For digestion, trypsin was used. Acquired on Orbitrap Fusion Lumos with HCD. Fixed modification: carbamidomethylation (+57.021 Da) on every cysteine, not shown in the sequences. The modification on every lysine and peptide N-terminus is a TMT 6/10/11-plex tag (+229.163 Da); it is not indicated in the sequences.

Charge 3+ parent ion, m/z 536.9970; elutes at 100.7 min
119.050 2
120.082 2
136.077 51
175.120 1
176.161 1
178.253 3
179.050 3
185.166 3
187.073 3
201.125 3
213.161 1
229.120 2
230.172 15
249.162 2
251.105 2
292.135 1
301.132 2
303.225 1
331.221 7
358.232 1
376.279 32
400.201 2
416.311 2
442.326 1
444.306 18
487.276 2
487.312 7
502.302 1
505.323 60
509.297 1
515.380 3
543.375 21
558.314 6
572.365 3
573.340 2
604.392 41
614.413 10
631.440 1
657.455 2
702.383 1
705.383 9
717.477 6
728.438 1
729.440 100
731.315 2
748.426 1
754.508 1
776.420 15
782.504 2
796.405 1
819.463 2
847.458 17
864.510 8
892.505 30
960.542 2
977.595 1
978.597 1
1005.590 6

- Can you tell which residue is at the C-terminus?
  Lysine, i.e. K.

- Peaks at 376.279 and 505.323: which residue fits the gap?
  The gap equals 129.044 and corresponds to glutamate (E), which has a residue mass of 129.043.

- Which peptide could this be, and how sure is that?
  TLVADYLVEK
Conf.: almost certain
Alternative assignments: none found

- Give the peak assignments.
  729.44 [b5], 505.32 [y2], 136.08 [imm(Y)], 604.39 [y3], 376.28 [y1], 892.51 [b6], 543.38 [b3], 444.31 [b2], 230.17 [whole tag], 614.41 [b4], 864.51 [a6], 331.22 [b1], 487.31 [y2-H2O], 717.48 [y4], 1005.59 [b7], 187.07 [internal AD], 201.13 [internal VE-CO], 185.17 [internal LV-CO], 515.38 [a3], 416.31 [a2], 229.12 [internal VE], 978.60 [a7 isotope], 213.16 [internal LV], 977.60 [a7], 303.23 [a1]

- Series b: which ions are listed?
  b1, b2, b3, b4, b5, b6 and b7.

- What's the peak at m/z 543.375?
  The m/z 543.375 peak is b3, meaning the first 3 residues (TLV), charge 1+.

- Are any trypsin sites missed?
  There are none.

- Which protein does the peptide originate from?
  DEAD/DEAH box helicase domain protein (Dhaf_3073, B8G035), residues 51 to 60.